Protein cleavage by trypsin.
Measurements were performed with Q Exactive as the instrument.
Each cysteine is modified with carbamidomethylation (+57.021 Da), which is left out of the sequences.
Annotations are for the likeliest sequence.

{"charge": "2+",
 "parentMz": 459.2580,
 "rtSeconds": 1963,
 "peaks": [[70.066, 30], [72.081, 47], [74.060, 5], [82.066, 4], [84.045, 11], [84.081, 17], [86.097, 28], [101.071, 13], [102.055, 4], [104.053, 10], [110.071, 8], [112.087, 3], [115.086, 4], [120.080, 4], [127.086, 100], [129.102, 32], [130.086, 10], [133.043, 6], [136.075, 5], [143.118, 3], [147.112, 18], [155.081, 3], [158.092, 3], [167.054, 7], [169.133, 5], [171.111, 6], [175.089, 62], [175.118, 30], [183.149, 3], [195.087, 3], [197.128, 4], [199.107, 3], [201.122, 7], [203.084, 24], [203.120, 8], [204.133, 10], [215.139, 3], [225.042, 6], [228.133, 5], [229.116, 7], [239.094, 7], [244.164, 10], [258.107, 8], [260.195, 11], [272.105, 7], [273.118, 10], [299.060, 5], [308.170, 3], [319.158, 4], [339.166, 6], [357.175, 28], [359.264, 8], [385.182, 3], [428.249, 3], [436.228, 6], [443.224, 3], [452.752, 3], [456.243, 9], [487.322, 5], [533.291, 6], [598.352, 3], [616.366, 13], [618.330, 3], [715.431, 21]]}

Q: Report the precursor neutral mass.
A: The value is 916.501 Da, the product of (m/z − 1.00728) and 2.

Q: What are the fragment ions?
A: 147.112 -> y1 +K, 260.195 -> y2 +L, 359.264 -> y3 +V, 487.322 -> y4 +Q, 244.164 -> y4^2, 616.366 -> y5 +E, 715.431 -> y6 +V, 203.084 -> b2 +AM, 129.102 -> y1-H2O, 130.086 -> y1-NH3, 598.352 -> y5-H2O, 175.089 -> a2, 339.166 -> int(VEQ-H2O), 357.175 -> int(VEQ), 456.243 -> int(VEQV), 72.081 -> imm V, 84.045 -> imm E-H2O, 84.081 -> imm K-NH3, 86.097 -> imm L/I, 101.071 -> imm Q, 102.055 -> imm E, 104.053 -> imm M

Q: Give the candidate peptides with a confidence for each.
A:
#1 AMVEQVLK (0.99)

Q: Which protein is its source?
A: 3-oxoacyl-[acyl-carrier-protein] reductase (fabG, A0A0K2G836), residues 71 to 78.